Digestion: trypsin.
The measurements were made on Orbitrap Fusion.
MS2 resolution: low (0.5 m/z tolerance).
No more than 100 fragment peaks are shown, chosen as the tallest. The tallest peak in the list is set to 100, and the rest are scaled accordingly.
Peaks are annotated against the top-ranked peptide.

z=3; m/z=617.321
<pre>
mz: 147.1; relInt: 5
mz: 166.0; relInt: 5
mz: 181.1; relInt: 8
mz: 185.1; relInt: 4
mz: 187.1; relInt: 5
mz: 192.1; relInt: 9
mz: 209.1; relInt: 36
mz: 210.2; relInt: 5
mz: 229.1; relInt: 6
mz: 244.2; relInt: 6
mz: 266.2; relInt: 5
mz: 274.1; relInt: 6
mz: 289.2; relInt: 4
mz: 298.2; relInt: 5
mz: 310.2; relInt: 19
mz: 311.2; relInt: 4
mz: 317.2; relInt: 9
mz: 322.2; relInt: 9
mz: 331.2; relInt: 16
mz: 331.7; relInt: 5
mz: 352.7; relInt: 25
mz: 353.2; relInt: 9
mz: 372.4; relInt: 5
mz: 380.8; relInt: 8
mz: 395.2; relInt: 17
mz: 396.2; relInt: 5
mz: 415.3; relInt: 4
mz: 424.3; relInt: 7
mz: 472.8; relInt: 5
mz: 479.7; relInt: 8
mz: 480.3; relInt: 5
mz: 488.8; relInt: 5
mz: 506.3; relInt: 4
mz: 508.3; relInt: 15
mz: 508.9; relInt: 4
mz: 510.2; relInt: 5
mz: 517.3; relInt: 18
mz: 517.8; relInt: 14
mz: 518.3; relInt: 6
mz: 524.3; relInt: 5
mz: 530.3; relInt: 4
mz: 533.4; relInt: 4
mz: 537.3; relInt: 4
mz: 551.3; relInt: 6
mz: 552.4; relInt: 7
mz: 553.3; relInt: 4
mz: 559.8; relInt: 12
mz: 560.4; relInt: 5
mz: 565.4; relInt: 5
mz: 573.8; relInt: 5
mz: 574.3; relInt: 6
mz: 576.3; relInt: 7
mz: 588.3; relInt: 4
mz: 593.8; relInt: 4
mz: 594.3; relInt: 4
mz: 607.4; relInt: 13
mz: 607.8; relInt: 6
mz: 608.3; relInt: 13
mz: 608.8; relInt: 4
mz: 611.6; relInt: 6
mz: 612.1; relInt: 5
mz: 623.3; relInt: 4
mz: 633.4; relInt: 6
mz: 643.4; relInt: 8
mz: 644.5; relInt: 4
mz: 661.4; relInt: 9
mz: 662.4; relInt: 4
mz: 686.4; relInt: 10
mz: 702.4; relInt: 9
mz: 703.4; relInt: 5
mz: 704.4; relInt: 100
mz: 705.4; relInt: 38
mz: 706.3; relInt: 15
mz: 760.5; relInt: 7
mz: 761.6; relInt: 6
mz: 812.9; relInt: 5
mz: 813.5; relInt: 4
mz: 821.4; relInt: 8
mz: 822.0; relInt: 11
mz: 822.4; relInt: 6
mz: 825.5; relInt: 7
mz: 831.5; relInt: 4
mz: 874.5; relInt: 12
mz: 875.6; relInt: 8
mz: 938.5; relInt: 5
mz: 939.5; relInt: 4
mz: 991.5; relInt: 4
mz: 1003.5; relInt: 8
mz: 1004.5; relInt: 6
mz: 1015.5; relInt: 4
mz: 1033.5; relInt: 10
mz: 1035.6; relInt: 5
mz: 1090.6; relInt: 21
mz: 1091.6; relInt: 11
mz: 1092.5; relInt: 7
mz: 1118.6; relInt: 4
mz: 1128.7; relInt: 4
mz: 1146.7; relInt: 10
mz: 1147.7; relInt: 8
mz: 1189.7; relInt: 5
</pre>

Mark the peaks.
147.1 (y1); 510.2 (y4); 607.4 (y5); 704.4 (y6); 352.7 (y6²⁺); 874.5 (y8); 1003.5 (y9); 1090.6 (y10); 1189.7 (y11); 821.4 (y15²⁺); 209.1 (b2); 524.3 (b5); 661.4 (b6); 331.2 (b6²⁺); 760.5 (b7); 424.3 (b8²⁺); 488.8 (b9²⁺); 1033.5 (b10); 517.3 (b10²⁺); 1146.7 (b11); 573.8 (b11²⁺); 686.4 (y6-H2O); 643.4 (b6-H2O); 479.7 (b9-H2O²⁺); 1015.5 (b10-H2O); 181.1 (a2); 395.2 (a4); 310.2 (y2 or b3); 644.5 (b6-H2O+i); 662.4 (b6+i); 705.4 (y6+i); 875.6 (y8+i); 1004.5 (y9+i); 1091.6 (y10+i); 1147.7 (b11+i)

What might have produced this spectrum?
- AHTLTHVSEGIPPAEYK [0.99]

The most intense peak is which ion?
m/z 704.4 represents y6, namely the last 6 residues (PPAEYK), charge 1+.

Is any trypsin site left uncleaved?
No missed sites.